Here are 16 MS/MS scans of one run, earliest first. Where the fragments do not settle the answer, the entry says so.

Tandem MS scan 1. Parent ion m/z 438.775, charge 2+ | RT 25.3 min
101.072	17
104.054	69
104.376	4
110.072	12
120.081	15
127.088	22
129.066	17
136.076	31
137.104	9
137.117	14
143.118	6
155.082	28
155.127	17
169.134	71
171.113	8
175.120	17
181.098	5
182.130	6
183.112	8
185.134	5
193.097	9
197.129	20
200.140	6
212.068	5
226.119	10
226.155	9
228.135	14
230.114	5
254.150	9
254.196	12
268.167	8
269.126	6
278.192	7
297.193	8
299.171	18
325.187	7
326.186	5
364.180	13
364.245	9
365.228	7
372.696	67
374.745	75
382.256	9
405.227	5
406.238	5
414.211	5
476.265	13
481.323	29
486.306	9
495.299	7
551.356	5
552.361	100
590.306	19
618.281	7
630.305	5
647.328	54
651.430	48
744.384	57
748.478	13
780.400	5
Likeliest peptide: AGPVAVQVK[Label:13C(6)15N(2)]
Probability: 0.99
Close rivals: none in contention
PTMs: a heavy SILAC label on K9 | Theoretical neutral mass: 875.5320 Da | Intensity explained: 39%
Peak annotations: 155.127 (y1); 254.196 (y2); 382.256 (y3); 481.323 (y4); 552.361 (y5); 651.430 (y6); 748.478 (y7); 374.745 (y7^2+); 129.066 (b2); 226.119 (b3); 325.187 (b4); 495.299 (b6); 137.117 (y1-H2O); 364.245 (y3-H2O); 365.228 (y3-NH3); 101.072 (a2); 297.193 (a4); 254.150 (internal GPV); 268.167 (internal PVA); 299.171 (internal AVQ)

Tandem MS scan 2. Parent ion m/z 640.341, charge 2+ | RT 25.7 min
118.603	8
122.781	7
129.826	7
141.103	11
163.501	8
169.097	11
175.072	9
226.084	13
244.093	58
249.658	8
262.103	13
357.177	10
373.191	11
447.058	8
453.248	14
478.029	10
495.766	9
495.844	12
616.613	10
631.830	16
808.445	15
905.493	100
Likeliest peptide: SSSLPASQNNLR[Label:13C(6)]
Probability: 0.85
Close rivals: none in contention
PTMs: a heavy SILAC label on R12 | Theoretical neutral mass: 1278.6624 Da | Intensity explained: 70%
Peak annotations: 808.445 (y7); 905.493 (y8); 453.248 (y8^2+); 175.072 (b2); 262.103 (b3); 244.093 (b3-H2O); 357.177 (b4-H2O); 631.830 (precursor-NH3^2+); 141.103 (internal PA-CO); 169.097 (internal PA)

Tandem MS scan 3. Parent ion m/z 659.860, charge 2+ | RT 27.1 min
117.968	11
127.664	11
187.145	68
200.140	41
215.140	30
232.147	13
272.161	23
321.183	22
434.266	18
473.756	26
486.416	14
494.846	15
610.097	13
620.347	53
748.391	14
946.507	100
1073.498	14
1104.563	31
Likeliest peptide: TLGTPTQPGSTPR[Label:13C(6)]
Probability: 0.90
Close rivals: none in contention
PTMs: a heavy SILAC label on R13 | Theoretical neutral mass: 1317.6984 Da | Intensity explained: 58%
Peak annotations: 620.347 (y6); 946.507 (y9); 473.756 (y9^2+); 215.140 (b2); 272.161 (b3); 187.145 (a2)

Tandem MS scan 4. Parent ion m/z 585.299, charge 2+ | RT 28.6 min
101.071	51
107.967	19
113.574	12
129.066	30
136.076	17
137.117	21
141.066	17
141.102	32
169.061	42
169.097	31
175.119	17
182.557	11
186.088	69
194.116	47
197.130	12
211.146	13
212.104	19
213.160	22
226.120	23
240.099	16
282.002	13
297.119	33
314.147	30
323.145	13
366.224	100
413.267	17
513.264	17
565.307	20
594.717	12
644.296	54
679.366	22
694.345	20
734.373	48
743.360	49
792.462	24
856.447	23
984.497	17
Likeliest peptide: GQQLVMM[Oxidation]PNK[Label:13C(6)15N(2)]
Probability: 0.90
Close rivals: GQQLVM[Oxidation]MPNK[Label:13C(6)15N(2)] [0.05]
The peaks do not settle the modification site.
PTMs: oxidation on M7 and a heavy SILAC label on K10 | Theoretical neutral mass: 1168.5824 Da | Intensity explained: 55%
Peak annotations for the first candidate: 366.224 (y3); 513.264 (y4); 644.296 (y5); 743.360 (y6); 856.447 (y7); 984.497 (y8); 186.088 (b2); 314.147 (b3); 137.117 (y1-H2O); 679.366 (y6-CH4SO); 169.061 (b2-NH3); 297.119 (b3-NH3); 212.104 (internal PN); 213.160 (internal LV); 101.071 (Q immonium)

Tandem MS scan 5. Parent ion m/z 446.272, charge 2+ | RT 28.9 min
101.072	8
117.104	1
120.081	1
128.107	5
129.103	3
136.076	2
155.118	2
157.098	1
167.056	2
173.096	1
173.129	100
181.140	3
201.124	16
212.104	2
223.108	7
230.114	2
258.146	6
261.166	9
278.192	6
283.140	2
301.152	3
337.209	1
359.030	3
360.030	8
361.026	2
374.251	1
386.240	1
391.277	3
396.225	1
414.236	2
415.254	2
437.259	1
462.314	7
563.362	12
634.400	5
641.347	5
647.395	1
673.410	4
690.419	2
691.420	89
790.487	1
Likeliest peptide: TVGATALPR[Label:13C(6)]
Probability: 0.99
Close rivals: none in contention
PTMs: a heavy SILAC label on R9 | Theoretical neutral mass: 890.5281 Da | Intensity explained: 82%
Peak annotations: 181.140 (y1); 278.192 (y2); 391.277 (y3); 462.314 (y4); 563.362 (y5); 634.400 (y6); 691.420 (y7); 790.487 (y8); 201.124 (b2); 258.146 (b3); 261.166 (y2-NH3); 374.251 (y3-NH3); 673.410 (y7-H2O); 337.209 (y7-H2O^2+); 173.129 (a2); 129.103 (internal VG-CO); 157.098 (internal VG); 212.104 (internal GAT-H2O); 230.114 (internal GAT); 301.152 (internal GATA)

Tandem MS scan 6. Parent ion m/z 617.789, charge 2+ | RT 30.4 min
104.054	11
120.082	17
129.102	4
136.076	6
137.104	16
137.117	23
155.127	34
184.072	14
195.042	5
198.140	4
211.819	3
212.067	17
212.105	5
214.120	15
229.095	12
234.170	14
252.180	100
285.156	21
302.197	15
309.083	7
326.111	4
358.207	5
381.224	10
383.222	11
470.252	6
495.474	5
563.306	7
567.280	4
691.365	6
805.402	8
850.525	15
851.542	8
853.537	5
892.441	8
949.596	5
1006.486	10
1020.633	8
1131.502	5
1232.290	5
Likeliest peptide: NNNSNQNFFK[Label:13C(6)15N(2)]
Probability: 0.99
Close rivals: none in contention
PTMs: a heavy SILAC label on K10 | Theoretical neutral mass: 1233.5618 Da | Intensity explained: 33%
Peak annotations: 155.127 (y1); 302.197 (y2); 563.306 (y4); 691.365 (y5); 805.402 (y6); 892.441 (y7); 1006.486 (y8); 229.095 (b2); 137.117 (y1-H2O); 212.067 (b2-NH3); 326.111 (b3-NH3); 120.082 (F immonium)

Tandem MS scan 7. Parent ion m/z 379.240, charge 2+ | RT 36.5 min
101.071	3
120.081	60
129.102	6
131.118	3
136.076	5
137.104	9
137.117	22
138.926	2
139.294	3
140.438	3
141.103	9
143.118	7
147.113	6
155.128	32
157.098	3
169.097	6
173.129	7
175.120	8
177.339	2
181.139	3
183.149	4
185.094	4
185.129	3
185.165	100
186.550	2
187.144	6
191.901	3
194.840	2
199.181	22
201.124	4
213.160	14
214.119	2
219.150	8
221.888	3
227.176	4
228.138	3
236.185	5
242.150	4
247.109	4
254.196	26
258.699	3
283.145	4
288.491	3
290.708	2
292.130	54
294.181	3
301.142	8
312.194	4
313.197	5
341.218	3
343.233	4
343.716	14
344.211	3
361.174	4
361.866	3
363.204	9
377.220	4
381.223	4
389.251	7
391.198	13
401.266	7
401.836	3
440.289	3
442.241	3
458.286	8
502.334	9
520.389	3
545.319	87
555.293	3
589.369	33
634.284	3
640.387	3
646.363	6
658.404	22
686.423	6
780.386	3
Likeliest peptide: VISGFVK[Label:13C(6)15N(2)]
Probability: 0.99
Close rivals: none in contention
PTMs: a heavy SILAC label on K7 | Theoretical neutral mass: 756.4625 Da | Intensity explained: 60%
Peak annotations: 155.128 (y1); 254.196 (y2); 401.266 (y3); 458.286 (y4); 545.319 (y5); 658.404 (y6); 213.160 (b2); 137.117 (y1-H2O); 236.185 (y2-H2O); 640.387 (y6-H2O); 185.165 (a2); 173.129 (internal IS-CO); 201.124 (internal IS); 292.130 (internal SGF); 391.198 (internal SGFV); 120.081 (F immonium)

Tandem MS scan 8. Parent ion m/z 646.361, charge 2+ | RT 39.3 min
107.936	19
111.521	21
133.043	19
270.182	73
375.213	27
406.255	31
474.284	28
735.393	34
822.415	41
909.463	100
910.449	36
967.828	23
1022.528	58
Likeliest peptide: LGVLSSSQNGPPK[Label:13C(6)15N(2)]
Probability: 0.90
Close rivals: none in contention
PTMs: a heavy SILAC label on K13 | Theoretical neutral mass: 1290.7023 Da | Intensity explained: 66%
Peak annotations: 406.255 (y4); 735.393 (y7); 822.415 (y8); 909.463 (y9); 1022.528 (y10); 270.182 (b3)

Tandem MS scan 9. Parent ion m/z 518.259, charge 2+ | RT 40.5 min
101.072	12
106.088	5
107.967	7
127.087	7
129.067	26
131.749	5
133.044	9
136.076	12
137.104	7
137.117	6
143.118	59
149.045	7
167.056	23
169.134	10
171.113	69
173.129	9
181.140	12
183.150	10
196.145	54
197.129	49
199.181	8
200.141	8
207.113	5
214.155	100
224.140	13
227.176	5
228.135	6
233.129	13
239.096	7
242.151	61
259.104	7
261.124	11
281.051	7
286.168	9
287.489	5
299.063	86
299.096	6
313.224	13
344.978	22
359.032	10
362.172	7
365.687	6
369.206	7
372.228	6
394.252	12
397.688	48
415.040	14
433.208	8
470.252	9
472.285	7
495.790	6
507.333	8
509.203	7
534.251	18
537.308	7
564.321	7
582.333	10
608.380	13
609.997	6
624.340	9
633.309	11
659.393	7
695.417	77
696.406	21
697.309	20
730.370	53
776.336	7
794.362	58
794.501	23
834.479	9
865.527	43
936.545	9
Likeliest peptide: QIPYTM[Oxidation]MK[Label:13C(6)15N(2)]
Probability: 0.95
Close rivals: QIPYTMM[Oxidation]K[Label:13C(6)15N(2)] [0.05]
The peaks do not settle the modification site.
PTMs: oxidation on M6 and a heavy SILAC label on K8 | Theoretical neutral mass: 1034.5020 Da | Intensity explained: 34%
Peak annotations for the first candidate: 286.168 (y2); 433.208 (y3); 534.251 (y4); 697.309 (y5); 794.362 (y6); 397.688 (y6^2+); 242.151 (b2); 137.117 (y1-H2O); 369.206 (y3-CH4SO); 470.252 (y4-CH4SO); 730.370 (y6-CH4SO); 365.687 (y6-CH4SO^2+); 224.140 (b2-H2O); 101.072 (a1); 214.155 (a2); 362.172 (internal PYT); 509.203 (internal PYTM[Oxidation]); 136.076 (Y immonium)

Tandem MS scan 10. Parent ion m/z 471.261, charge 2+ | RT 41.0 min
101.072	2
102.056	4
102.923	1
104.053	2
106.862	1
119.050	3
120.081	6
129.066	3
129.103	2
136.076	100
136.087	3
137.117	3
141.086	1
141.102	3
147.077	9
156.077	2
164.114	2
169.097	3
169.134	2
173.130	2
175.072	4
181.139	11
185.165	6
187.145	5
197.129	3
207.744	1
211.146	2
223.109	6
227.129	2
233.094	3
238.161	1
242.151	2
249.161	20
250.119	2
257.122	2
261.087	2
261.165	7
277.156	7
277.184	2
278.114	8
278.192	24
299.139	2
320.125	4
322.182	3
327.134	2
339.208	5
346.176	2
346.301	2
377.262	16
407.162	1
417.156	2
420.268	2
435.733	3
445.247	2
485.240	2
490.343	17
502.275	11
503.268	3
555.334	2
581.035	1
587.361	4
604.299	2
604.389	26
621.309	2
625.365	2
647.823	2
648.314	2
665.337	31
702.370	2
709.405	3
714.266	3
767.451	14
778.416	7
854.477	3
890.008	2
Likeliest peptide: SSYNLVPR[Label:13C(6)]
Probability: 0.99
Close rivals: none in contention
PTMs: a heavy SILAC label on R8 | Theoretical neutral mass: 940.5074 Da | Intensity explained: 56%
Peak annotations: 181.139 (y1); 278.192 (y2); 377.262 (y3); 490.343 (y4); 604.389 (y5); 767.451 (y6); 854.477 (y7); 175.072 (b2); 164.114 (y1-NH3); 261.165 (y2-NH3); 587.361 (y5-NH3); 320.125 (b3-H2O); 147.077 (a2); 169.134 (internal VP-CO); 197.129 (internal VP); 250.119 (internal YN-CO); 278.114 (internal YN); 136.076 (Y immonium)

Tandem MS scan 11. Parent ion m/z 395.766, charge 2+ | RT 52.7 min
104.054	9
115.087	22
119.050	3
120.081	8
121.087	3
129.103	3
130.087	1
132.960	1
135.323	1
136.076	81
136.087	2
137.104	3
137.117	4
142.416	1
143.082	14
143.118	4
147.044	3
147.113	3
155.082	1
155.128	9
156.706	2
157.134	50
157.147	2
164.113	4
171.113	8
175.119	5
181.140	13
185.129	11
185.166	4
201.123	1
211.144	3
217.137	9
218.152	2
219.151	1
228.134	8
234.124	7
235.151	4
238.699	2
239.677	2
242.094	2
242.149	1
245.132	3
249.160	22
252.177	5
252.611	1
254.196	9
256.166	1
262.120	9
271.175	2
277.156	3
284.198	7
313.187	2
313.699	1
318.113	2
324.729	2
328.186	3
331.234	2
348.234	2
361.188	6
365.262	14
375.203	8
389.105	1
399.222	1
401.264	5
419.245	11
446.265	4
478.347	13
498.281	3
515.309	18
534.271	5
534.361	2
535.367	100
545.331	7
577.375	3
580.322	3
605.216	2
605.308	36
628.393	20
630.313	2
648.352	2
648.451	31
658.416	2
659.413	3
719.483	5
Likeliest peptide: AAIGLLAR[Label:13C(6)]
Probability: 0.99
Close rivals: none in contention
PTMs: a heavy SILAC label on R8 | Theoretical neutral mass: 789.5168 Da | Intensity explained: 34%
Peak annotations: 181.140 (y1); 252.177 (y2); 365.262 (y3); 478.347 (y4); 239.677 (y4^2+); 535.367 (y5); 648.451 (y6); 324.729 (y6^2+); 719.483 (y7); 143.082 (b2); 256.166 (b3); 313.187 (b4); 164.113 (y1-NH3); 235.151 (y2-NH3); 348.234 (y3-NH3); 115.087 (a2); 242.149 (internal AIG); 284.198 (internal IGL)

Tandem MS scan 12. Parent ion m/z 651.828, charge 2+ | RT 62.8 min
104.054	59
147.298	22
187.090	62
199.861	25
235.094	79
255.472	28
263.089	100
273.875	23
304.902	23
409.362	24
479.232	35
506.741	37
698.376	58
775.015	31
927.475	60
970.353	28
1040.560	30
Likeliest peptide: MMITQGNMQLK[Label:13C(6)15N(2)]
Probability: 0.80
Close rivals: none in contention
Peak annotations: 698.376 (y6); 927.475 (y8); 1040.560 (y9); 263.089 (b2); 235.094 (a2); 104.054 (M immonium)

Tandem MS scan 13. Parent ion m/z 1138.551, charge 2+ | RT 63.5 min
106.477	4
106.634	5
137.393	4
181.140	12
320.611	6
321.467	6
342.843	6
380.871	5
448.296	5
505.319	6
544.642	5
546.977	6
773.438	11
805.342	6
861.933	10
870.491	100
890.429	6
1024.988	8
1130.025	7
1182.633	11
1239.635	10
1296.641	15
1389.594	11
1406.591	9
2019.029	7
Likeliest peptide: GGGGPGGGGPGGGSAGGPSQPPGGGGPGIR[Label:13C(6)]
Probability: 0.90
Close rivals: none in contention
PTMs: a heavy SILAC label on R30 | Theoretical neutral mass: 2275.0785 Da | Intensity explained: 71%
Peak annotations: 181.140 (y1); 448.296 (y4); 505.319 (y5); 773.438 (y9); 870.491 (y10); 1182.633 (y13); 1239.635 (y14); 861.933 (y21^2+); 890.429 (y22^2+); 1406.591 (b20); 1389.594 (b20-NH3); 1130.025 (precursor-NH3^2+)

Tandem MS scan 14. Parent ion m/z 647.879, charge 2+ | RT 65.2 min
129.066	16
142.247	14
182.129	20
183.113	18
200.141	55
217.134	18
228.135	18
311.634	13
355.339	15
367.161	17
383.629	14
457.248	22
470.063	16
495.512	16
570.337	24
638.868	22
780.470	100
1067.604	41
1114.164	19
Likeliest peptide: QVSSIPIISGGTK[Label:13C(6)15N(2)]
Probability: 0.85
Close rivals: none in contention
PTMs: a heavy SILAC label on K13 | Theoretical neutral mass: 1293.7384 Da | Intensity explained: 59%
Peak annotations: 457.248 (y5); 570.337 (y6); 780.470 (y8); 1067.604 (y11); 228.135 (b2); 200.141 (a2); 638.868 (precursor-H2O^2+)

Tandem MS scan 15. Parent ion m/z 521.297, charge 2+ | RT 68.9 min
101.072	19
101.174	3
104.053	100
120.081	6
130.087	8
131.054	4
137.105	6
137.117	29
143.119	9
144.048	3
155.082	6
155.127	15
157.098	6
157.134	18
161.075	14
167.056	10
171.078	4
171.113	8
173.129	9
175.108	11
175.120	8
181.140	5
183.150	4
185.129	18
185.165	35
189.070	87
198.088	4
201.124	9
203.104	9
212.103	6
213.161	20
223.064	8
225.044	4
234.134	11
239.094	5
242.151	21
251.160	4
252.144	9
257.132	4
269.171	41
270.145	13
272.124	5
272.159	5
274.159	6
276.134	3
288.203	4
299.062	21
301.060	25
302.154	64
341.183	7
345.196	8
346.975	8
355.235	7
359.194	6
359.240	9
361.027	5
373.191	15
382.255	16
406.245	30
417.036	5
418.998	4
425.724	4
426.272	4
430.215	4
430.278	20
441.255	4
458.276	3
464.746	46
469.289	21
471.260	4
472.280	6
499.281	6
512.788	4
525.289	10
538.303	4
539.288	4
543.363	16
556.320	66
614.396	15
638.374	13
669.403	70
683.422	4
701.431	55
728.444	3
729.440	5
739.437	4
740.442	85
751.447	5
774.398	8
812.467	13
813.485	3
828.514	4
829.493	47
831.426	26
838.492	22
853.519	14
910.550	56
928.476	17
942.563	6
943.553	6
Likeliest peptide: MGLALSSLNK[Label:13C(6)15N(2)]
Probability: 0.99
Close rivals: none in contention
PTMs: a heavy SILAC label on K10 | Theoretical neutral mass: 1040.5780 Da | Intensity explained: 54%
Peak annotations: 155.127 (y1); 269.171 (y2); 382.255 (y3); 469.289 (y4); 556.320 (y5); 669.403 (y6); 740.442 (y7); 853.519 (y8); 910.550 (y9); 189.070 (b2); 302.154 (b3); 373.191 (b4); 137.117 (y1-H2O); 251.160 (y2-H2O); 252.144 (y2-NH3); 538.303 (y5-H2O); 539.288 (y5-NH3); 161.075 (a2); 274.159 (a3); 345.196 (a4); 512.788 (precursor-NH3^2+); 143.119 (internal GL-CO); 157.134 (internal LA-CO); 171.113 (internal GL); 173.129 (internal LS-CO); 185.129 (internal LA); 201.124 (internal LS); 242.151 (internal GLA); 272.159 (internal ALS); 355.235 (internal GLAL); 359.194 (internal ALSS); 104.053 (M immonium)

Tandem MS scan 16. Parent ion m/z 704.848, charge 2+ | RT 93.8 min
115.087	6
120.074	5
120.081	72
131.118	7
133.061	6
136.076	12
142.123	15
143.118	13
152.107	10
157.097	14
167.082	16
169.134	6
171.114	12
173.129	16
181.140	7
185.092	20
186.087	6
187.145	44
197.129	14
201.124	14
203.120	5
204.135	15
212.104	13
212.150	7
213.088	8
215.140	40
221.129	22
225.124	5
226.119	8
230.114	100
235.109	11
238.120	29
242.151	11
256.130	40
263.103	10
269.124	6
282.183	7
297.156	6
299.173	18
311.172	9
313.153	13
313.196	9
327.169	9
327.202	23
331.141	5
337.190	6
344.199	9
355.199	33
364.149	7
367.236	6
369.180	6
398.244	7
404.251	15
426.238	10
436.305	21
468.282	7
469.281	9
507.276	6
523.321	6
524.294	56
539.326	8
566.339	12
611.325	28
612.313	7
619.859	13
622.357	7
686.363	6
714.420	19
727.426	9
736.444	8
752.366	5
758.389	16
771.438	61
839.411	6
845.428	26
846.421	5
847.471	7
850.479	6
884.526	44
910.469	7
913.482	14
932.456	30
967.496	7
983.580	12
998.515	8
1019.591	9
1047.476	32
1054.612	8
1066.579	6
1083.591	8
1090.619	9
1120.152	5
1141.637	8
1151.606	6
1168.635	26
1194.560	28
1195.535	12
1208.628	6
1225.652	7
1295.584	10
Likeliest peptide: LTFDSSFSPNTGK[Label:13C(6)15N(2)]
Probability: 0.99
Close rivals: none in contention
PTMs: a heavy SILAC label on K13 | Theoretical neutral mass: 1407.6762 Da | Intensity explained: 30%
Peak annotations: 212.150 (y2); 313.196 (y3); 524.294 (y5); 611.325 (y6); 758.389 (y7); 845.428 (y8); 932.456 (y9); 1047.476 (y10); 1194.560 (y11); 1295.584 (y12); 215.140 (b2); 297.156 (y6-H2O^2+); 197.129 (b2-H2O); 344.199 (b3-H2O); 187.145 (a2); 313.153 (internal PNT); 364.149 (internal TFD); 120.081 (F immonium)

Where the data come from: The material is from Homo sapiens. Quantitative proteomic characterization of stomach (gastric) cancer cell lines using a SILAC-labelled reference proteome as an internal standard. Several gastric cancer cell lines (SNU-1, SNU-5, SNU-16, MKN-45, MKN-74) were analysed with replicates and peptide fractionation. Conditions of this sample: strain: MKN-74; material: cells; health: stomach cancer; fraction: fraction 7. The proteins underwent trypsin digestion. Setup: Q Exactive, HCD.